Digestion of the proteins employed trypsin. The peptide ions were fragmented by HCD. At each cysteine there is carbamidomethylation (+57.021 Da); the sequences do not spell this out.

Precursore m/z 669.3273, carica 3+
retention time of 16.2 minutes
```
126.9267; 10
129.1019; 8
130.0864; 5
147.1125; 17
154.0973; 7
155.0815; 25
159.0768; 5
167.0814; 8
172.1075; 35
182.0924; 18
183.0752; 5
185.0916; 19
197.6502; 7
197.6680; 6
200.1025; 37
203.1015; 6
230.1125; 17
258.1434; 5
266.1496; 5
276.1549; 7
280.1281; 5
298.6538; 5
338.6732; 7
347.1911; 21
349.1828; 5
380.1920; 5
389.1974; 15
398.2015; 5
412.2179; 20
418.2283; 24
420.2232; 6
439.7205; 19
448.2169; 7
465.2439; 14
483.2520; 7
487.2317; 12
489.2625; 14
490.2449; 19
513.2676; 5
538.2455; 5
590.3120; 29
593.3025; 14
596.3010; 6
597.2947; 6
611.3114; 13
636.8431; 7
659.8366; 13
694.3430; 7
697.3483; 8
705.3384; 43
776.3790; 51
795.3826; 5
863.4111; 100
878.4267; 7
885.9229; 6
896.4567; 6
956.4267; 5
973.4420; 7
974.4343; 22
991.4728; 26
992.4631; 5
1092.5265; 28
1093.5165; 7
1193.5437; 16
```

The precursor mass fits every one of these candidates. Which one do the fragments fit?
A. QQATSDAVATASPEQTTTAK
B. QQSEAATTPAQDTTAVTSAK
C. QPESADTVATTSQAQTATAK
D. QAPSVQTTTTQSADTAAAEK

(D)
How many b and y ions does each candidate match? 2 for A, 1 for B, 1 for C and 16 for D.

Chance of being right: 99%
What each peak is: 147.1125 y1+, 276.1549 y2+, 347.1911 y3+, 418.2283 y4+, 489.2625 y5+, 590.3120 y6+, 705.3384 y7+, 776.3790 y8+, 863.4111 y9+, 991.4728 y10+, 1092.5265 y11+, 1193.5437 y12+, 597.2947 y12++, 200.1025 b2+, 483.2520 b5+, 611.3114 b6+, 129.1019 y1-H2O+, 130.0864 y1-NH3+, 258.1434 y2-H2O+, 973.4420 y10-H2O+, 974.4343 y10-NH3+, 487.2317 y10-H2O++, 538.2455 y11-NH3++, 182.0924 b2-H2O+, 183.0752 b2-NH3+, 280.1281 b3-NH3+, 465.2439 b5-H2O+, 593.3025 b6-H2O+, 694.3430 b7-H2O+, 896.4567 b9-H2O+, 172.1075 a2+, 159.0768 internal SA, 167.0814 internal PS-H2O, 185.0916 internal PS, 203.1015 internal TT, 230.1125 internal QT, 412.2179 internal PSVQ, 513.2676 internal PSVQT